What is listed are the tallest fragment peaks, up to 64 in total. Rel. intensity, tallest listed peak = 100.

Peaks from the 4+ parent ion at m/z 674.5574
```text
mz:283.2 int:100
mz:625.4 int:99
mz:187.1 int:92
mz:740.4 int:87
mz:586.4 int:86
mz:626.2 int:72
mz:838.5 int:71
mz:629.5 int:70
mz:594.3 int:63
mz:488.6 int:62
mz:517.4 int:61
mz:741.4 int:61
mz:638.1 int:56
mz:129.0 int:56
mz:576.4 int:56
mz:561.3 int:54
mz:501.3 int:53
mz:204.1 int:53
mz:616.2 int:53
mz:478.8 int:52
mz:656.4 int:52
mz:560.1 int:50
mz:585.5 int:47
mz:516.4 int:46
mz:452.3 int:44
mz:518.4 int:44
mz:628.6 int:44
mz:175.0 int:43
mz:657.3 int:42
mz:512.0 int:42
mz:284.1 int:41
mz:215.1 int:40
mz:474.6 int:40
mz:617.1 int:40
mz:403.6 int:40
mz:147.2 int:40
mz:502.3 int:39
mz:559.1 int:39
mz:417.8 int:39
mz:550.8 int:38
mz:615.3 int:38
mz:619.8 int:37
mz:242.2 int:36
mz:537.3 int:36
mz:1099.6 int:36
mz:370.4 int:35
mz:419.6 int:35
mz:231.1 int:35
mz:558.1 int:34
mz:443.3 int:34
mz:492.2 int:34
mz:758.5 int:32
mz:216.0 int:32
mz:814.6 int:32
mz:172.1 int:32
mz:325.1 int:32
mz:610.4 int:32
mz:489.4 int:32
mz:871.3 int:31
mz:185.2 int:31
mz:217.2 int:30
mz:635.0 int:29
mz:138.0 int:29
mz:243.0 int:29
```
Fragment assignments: no ion series assigned
Best candidate: unidentified
Neutral mass: 2694.200 Da

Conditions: Organism: Mus musculus. The experiment used Orbitrap Fusion Lumos as its mass spectrometer. Fragments were measured at unit resolution, so match them within 0.5 m/z.